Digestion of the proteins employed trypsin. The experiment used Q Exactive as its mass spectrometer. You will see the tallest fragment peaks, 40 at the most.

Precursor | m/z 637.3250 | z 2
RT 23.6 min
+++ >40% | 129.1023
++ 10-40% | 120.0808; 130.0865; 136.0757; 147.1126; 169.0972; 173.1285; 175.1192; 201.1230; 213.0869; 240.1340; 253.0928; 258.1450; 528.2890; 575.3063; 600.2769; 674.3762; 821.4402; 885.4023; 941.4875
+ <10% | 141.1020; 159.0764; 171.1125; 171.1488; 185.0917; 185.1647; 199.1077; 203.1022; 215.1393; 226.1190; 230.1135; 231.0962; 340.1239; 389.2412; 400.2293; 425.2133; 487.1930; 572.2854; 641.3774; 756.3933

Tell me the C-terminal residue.
Lysine (K)

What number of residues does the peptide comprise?
Its length is 11 residues.

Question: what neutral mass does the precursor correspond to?
1272.635 Da, which is the difference m/z − 1.00728 multiplied by 2.

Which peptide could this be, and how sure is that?
ISDHFVGELEK - 99%

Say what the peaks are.
ion	m/z
F immonium	120.08
y1-H2O+	129.10
y1-NH3+	130.09
y1+	147.11
a2+	173.13
b2+	201.12
y2-H2O+	258.15
int(SDH)	340.12
y3+	389.24
int(SDHF)	487.19
a5+	572.29
y5+	575.31
b5+	600.28
y6+	674.38
y7+	821.44
b8+	885.40
y8-NH3+	941.49

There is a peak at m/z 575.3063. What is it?
The ion y5+ gives the peak at m/z 575.3063; it corresponds to the last 5 residues (GELEK), charge 1+.

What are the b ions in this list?
b2, b5 and b8.

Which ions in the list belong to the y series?
y1, y3, y5, y6 and y7.

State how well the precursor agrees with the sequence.
Since the calculated m/z is 637.3248, the error works out to +0.3 ppm.